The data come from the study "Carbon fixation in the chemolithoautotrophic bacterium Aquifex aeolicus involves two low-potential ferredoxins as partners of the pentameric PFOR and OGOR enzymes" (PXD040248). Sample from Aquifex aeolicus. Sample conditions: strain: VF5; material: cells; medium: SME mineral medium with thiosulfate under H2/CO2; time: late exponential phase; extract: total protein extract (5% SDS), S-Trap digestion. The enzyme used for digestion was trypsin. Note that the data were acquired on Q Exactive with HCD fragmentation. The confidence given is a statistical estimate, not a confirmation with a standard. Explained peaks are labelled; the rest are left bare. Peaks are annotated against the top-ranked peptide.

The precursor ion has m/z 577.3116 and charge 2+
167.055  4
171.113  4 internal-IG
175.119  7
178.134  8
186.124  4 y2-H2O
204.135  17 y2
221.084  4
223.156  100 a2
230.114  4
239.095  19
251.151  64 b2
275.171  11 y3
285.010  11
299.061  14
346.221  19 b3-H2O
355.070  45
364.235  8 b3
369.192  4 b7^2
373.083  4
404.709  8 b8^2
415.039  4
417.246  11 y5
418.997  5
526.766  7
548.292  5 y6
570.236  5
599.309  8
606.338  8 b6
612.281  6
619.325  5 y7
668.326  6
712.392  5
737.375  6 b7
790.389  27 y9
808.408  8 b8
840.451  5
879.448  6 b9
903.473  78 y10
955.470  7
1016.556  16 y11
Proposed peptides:
1. HIIGNAMAAAGK [99%]
Mods: none
Calculated monoisotopic mass: 1152.6074 Da
Precursor mass error: +1.1 ppm
Bond coverage: 9 of 11
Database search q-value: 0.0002
Protein: Ferredoxin oxidoreductase gamma subunit (forG2, O67231)
Neutral mass: 1152.609 Da
Residues whose order the peaks leave open: G4-N5, G11-K12